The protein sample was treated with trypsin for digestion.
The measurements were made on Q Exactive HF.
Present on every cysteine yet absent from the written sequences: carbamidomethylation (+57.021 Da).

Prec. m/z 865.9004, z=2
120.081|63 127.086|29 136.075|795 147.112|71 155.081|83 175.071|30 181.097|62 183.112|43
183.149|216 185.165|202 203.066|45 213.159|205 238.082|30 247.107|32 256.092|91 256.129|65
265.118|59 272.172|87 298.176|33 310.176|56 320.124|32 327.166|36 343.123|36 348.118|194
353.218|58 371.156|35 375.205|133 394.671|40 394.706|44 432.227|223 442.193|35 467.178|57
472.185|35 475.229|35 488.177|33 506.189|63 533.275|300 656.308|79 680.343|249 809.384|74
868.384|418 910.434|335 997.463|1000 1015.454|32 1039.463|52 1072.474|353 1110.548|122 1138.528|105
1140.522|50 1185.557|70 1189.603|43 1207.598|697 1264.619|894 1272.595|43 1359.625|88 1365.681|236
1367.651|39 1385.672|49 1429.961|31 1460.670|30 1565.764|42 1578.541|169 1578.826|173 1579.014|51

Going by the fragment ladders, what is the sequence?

From precursor m/z 865.9004 and charge 2+, the neutral mass comes to 1729.786 Da.

y ladder as read from the C-terminus, with water plus a proton (19.018) as the base:
y1 147.112: +128.094 = K
y3 375.205: +228.093 = a gap that could be D + L/I, or E + V, or M + P, or N + N
y4 432.227: +57.022 = G
y5 533.275: +101.048 = T
y6 680.343: +147.068 = F
y7 809.384: +129.041 = E
y8 910.434: +101.050 = T
y9 997.463: +87.029 = S
y10 1110.548: +113.085 = L/I
y11 1207.598: +97.050 = P
y12 1264.619: +57.021 = G
y13 1365.681: +101.062 = T
Remainder from the last y ion to MH+: 365.11 = a stretch that the mass alone does not identify

The b series is read from the N-terminus and starts from a proton (1.007):
b2 203.066: +202.059 = a gap that could be A + M, or D + S
b4 467.178: +264.112 = a gap that could be T + Y

The complement of y 1365.681 lies 163.05 from b 203.066: Y

What the steps support is [202.059 Da]YTGPLSTEFTG[228.093 Da]K; they leave the rest open. L = Leu or Ile.

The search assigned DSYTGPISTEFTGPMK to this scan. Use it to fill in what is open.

The gap of 202.059 is DS, calculated 202.059.
The gap of 228.093 is PM, calculated 228.093.
Peptide mass: 1729.787 Da (calculated).

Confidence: almost certain, 99%
Fragment annotation:
- imm(F), 120.08
- int GP-CO, 127.09
- imm(Y), 136.08
- y1, 147.11
- int GP, 155.08
- a2, 175.07
- b2, 203.07
- int YT-H2O, 247.11
- int TGP, 256.13
- int YT, 265.12
- int PIS, 298.18
- b3-H2O, 348.12
- y3, 375.21
- y4, 432.23
- b4, 467.18
- b5-H2O, 506.19
- y5, 533.28
- y6, 680.34
- y7, 809.38
- y8, 910.43
- y9, 997.46
- y10, 1110.55
- y11, 1207.60
- y12, 1264.62
- y13, 1365.68